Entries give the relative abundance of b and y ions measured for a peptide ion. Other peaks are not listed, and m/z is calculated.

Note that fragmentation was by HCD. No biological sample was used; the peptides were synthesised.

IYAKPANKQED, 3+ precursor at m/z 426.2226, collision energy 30
134.045 5 y1
263.087 3 y2
277.155 6 b2
391.146 4 y3
401.190 34 y7++
465.238 25 y8++
500.757 11 y9++
519.241 6 y4
582.288 39 y10++
633.284 9 y5
704.321 9 y6
801.374 100 y7
929.469 6 y8
1000.506 2 y9

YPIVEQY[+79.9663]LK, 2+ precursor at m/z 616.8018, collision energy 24
147.113 6 y1
260.197 1 y2
261.123 22 b2
374.207 15 b3
473.276 10 b4
486.744 10 y7++
503.227 4 y3
535.270 100 y8++
602.318 4 b5
631.285 6 y4
760.328 21 y5
859.396 44 y6
972.480 36 y7
1069.533 10 y8
1086.491 5 b8

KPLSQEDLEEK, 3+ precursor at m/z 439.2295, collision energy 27
147.113 19 y1
226.155 33 b2
259.645 13 y4++
276.155 46 y2
277.668 4 b5++
317.158 3 y5++
339.239 59 b3
342.190 4 b6++
399.703 6 b7++
405.198 48 y3
426.271 37 b4
445.709 1 y7++
489.225 1 y8++
518.282 65 y4
554.330 56 b5
594.293 2 y10++
633.309 100 y5
683.372 12 b6
762.352 43 y6
798.399 20 b7
911.483 3 b8

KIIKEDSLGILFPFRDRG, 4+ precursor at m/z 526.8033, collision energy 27
232.140 3 y2
242.186 3 b2
355.270 5 b3
364.221 8 b6++
374.198 3 y6++
407.737 3 b7++
430.915 2 y11+++
447.733 8 y7++
464.279 5 b8++
483.365 1 b4
492.790 1 b9++
498.268 2 y13+++
504.275 33 y8++
549.332 2 b10++
560.817 14 y9++
583.981 10 y15+++
589.327 100 y10++
605.874 1 b11++
621.676 25 y16+++
645.870 11 y11++
659.370 30 y17+++
689.385 16 y12++
727.435 2 b6
746.899 3 y13++
747.390 4 y6
811.420 7 y14++
814.467 2 b7
875.468 5 y15++
927.551 1 b8
984.572 2 b9

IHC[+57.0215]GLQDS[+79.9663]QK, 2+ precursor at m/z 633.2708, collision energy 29
147.113 8 y1
251.150 100 b2
275.171 5 y2
411.181 24 b3
442.170 5 y3
468.202 5 b4
576.729 36 y9++
581.286 6 b5
709.345 6 b6
824.372 6 b7
855.361 14 y7
1015.391 32 y8

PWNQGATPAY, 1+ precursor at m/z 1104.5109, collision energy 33
253.118 16 y2
284.139 100 b2
350.171 58 y3
398.182 87 b3
451.219 23 y4
526.241 80 b4
583.262 18 b5
654.299 32 b6
755.347 37 b7

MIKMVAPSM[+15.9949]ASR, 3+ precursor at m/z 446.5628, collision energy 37
175.119 45 y1
245.132 18 b2
262.151 12 y2
332.658 22 y6++
333.188 38 y3
373.227 10 b3
480.223 19 y4
503.250 100 b9++
504.267 39 b4
538.769 1 b10++
547.278 9 y10++
567.255 46 y5
603.336 11 b5
664.308 25 y6
674.373 10 b6
735.345 5 y7
771.426 3 b7
834.414 4 y8
965.454 2 y9

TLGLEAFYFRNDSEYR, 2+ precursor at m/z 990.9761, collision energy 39
175.119 61 y1
215.139 41 b2
272.160 69 b3
338.182 100 y2
385.245 7 b4
467.225 5 y3
554.257 70 y4
625.283 3 y9++
669.284 8 y5
734.336 18 y11++
783.327 11 y6
883.910 5 y14++
1427.695 21 b12
1514.727 4 b13
1643.770 7 b14

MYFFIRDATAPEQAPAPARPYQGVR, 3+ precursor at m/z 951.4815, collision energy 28
175.119 50 y1
606.336 25 y11++
705.884 75 y13++
940.492 100 y18++
973.460 25 b7
998.006 50 y19++
1067.531 50 b19++
1197.589 50 b21++
1216.582 50 b10
1339.663 50 b24++
1442.677 25 b12